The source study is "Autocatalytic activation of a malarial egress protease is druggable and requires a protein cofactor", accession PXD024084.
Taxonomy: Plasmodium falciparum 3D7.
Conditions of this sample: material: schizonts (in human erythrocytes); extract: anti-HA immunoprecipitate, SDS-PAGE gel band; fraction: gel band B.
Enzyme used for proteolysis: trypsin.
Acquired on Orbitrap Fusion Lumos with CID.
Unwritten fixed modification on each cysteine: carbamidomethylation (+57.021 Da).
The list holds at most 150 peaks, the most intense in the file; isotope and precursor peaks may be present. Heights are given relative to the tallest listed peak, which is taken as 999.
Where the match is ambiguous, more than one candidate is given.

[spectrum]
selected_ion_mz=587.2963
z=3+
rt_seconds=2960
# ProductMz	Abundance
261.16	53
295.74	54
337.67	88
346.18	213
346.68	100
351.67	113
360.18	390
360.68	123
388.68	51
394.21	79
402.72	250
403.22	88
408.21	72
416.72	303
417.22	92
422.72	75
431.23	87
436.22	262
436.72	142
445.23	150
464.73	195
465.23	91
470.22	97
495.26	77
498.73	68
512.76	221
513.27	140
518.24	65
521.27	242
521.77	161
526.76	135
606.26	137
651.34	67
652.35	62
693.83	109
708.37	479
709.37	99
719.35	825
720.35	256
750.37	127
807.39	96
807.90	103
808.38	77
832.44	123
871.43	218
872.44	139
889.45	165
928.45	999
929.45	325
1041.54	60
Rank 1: PDHAANIIGYGNYINK
Confidence: firm
Mods: none; Formula: C79H118N22O24; Calculated mass: 1758.8689 Da; Bond coverage: 9 of 15; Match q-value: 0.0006; Specificity: one end was not made by the enzyme; Stretches of unproven order: P1-N6, N12-Y13
Interpreted peaks: 261.16 [y2]; 651.34 [y5]; 708.37 [y6]; 871.43 [y7]; 436.22 [y7^2+]; 928.45 [y8]; 464.73 [y8^2+]; 1041.54 [y9]; 521.27 [y9^2+]; 606.26 [b6]; 719.35 [b7]; 360.18 [b7^2+]; 832.44 [b8]; 416.72 [b8^2+]; 889.45 [b9]; 445.23 [b9^2+]; 526.76 [b10^2+]; 693.83 [b13^2+]; 750.37 [b14^2+]; 807.39 [b15^2+]; 512.76 [y9-NH3^2+]; 351.67 [b7-NH3^2+]; 408.21 [b8-NH3^2+]; 360.68 [b7^2+ iso1]; 417.22 [b8^2+ iso1]; 436.72 [y7^2+ iso1]; 465.23 [y8^2+ iso1]; 513.27 [y9-NH3^2+ iso1]; 521.77 [y9^2+ iso1]; 709.37 [y6 iso1]; 720.35 [b7 iso1]; 872.44 [y7 iso1]; 929.45 [y8 iso1]